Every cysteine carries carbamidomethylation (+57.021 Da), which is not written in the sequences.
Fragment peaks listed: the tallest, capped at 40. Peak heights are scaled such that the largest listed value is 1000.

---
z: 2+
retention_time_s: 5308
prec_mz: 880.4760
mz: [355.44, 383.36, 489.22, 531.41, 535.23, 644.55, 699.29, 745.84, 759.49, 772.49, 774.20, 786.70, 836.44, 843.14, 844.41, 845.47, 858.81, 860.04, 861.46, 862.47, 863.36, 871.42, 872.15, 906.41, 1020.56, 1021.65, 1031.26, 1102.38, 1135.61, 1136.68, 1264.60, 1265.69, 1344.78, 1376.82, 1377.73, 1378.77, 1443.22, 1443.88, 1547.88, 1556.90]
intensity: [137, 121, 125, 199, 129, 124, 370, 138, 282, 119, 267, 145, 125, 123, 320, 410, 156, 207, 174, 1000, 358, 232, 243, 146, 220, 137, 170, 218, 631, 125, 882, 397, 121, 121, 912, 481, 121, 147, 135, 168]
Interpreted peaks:
| m/z | ion |
|---|---|
| 383.36 | b4 |
| 531.41 | y5 |
| 644.55 | y6 |
| 745.84 | y13^2 |
| 759.49 | y7 |
| 836.44 | b8-18 |
| 871.42 | precursor-18^2 |
| 906.41 | y8 |
| 1020.56 | y9 |
| 1021.65 | y9 iso1 |
| 1135.61 | y10 |
| 1136.68 | y10 iso1 |
| 1264.60 | y11 |
| 1265.69 | y11 iso1 |
| 1344.78 | b12 |
| 1377.73 | y12 |
| 1378.77 | y12 iso1 |
| 1443.88 | b13 |
| 1547.88 | y14 |
| 1556.90 | b14 |
Sequence: IVGILEDNFDIDVIGK
Certainty: 99%
PTMs: none
Molecular formula: C80H130N18O26
Calculated mass: 1758.9404 Da
Precursor mass error: -1.7 ppm
Explained intensity: 54%
Backbone bonds with an ion: 13 of 15
Protein: Sugar ABC transporter, ATP-binding protein (rbsA, O51620)
Organism: Borreliella burgdorferi
Measured neutral mass: 1758.937 Da
Order not shown by the fragments: I1-V2, G15-K16

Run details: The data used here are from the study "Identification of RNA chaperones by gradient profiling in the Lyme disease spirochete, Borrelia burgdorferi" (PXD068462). Sample organism: Borreliella burgdorferi. Experimental condition: run type: fraction series; strain: B31-5A4; material: cell lysate; medium: BSK-II medium; extract: glycerol gradient 10-40% fraction; fraction: fraction 7. The peptides result from digestion with trypsin. Which instrument and fragmentation? LTQ Orbitrap Velos and CID. Fragment tolerance: 0.5 m/z.